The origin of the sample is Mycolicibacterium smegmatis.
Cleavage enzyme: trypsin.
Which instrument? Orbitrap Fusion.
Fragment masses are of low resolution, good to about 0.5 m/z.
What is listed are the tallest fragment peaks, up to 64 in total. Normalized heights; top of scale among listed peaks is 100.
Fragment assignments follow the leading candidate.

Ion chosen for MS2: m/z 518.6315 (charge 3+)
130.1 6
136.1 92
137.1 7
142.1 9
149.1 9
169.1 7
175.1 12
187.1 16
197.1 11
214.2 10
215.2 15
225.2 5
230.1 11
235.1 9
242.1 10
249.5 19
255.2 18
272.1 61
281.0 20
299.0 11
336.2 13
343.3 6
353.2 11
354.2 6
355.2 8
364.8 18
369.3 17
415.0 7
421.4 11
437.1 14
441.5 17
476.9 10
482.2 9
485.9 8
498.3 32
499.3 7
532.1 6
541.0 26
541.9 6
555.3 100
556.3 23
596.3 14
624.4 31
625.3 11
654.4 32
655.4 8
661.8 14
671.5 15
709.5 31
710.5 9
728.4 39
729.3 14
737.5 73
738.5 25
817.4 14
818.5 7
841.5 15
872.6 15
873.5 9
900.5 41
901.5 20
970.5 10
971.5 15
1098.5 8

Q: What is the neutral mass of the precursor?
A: From (m/z − 1.00728) × 3 we get 1552.873 Da.

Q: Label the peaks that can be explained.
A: 175.1 is y1, 272.1 is y2, 498.3 is y4, 555.3 is y5, 654.4 is y6, 817.4 is y7, 671.5 is y12^2, 624.4 is b6, 737.5 is b7, 900.5 is b8, 369.3 is b3 or b7^2, 136.1 is immonium Y, 499.3 is y4 iso1, 556.3 is y5 iso1, 625.3 is b6 iso1, 655.4 is y6 iso1, 738.5 is b7 iso1, 818.5 is y7 iso1, 901.5 is b8 iso1

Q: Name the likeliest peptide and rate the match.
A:
1) LVRPSAIYVGPEPR (confidence 99%)

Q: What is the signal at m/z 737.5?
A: The ion observed at m/z 737.5 is b7. It represents the first 7 residues (LVRPSAI), charge 1+.

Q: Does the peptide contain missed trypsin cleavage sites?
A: No missed sites.

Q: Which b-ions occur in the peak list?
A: b6, b7 and b8.